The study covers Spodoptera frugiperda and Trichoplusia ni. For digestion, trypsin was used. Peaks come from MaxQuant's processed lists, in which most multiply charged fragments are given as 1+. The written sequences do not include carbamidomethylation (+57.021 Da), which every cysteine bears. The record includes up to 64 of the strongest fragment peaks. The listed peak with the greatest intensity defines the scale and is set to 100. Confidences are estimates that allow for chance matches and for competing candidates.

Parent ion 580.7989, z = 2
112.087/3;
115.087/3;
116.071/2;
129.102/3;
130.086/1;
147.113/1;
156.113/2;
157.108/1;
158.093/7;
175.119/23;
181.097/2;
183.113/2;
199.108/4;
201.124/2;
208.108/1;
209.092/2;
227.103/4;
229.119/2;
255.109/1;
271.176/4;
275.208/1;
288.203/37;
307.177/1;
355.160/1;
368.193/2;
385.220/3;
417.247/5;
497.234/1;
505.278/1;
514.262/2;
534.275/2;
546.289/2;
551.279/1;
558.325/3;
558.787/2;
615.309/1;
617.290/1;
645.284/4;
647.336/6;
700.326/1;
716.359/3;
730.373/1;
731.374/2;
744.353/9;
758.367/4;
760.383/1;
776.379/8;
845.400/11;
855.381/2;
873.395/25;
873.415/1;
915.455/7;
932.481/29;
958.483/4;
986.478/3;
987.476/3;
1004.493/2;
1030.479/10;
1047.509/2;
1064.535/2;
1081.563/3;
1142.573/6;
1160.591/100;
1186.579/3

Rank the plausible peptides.
LDRETEELR
Match probability: 99%

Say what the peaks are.
1160.591: precursor+, 288.203: y2+, 932.481: y7+, 873.395: b7+, 175.119: y1+, 845.400: a7+, 1030.479: y8-NH3+, 744.353: b6+, 776.379: y6+, 915.455: y7-NH3+, 158.093: y1-NH3+, 647.336: y5+, 417.247: y3+, 271.176: y2-NH3+, 958.483: a8+, 758.367: y6-H2O+, 385.220: b3+, 112.087: immonium R-NH3, 986.478: b8+, 716.359: a6+, 201.124: a2+, 1047.509: y8+, 229.119: b2+, 855.381: b7-H2O+, 546.289: y4+, 368.193: b3-NH3+, 514.262: b4+, 615.309: b5+, 157.108: y1-H2O+, 497.234: b4-NH3+

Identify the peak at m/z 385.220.
The m/z 385.220 peak is b3+, meaning the first 3 residues (LDR), charge 1+.

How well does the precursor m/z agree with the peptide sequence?
Calc. m/z 580.7989, error -0.1 ppm.

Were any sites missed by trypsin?
1 skipped, after R3.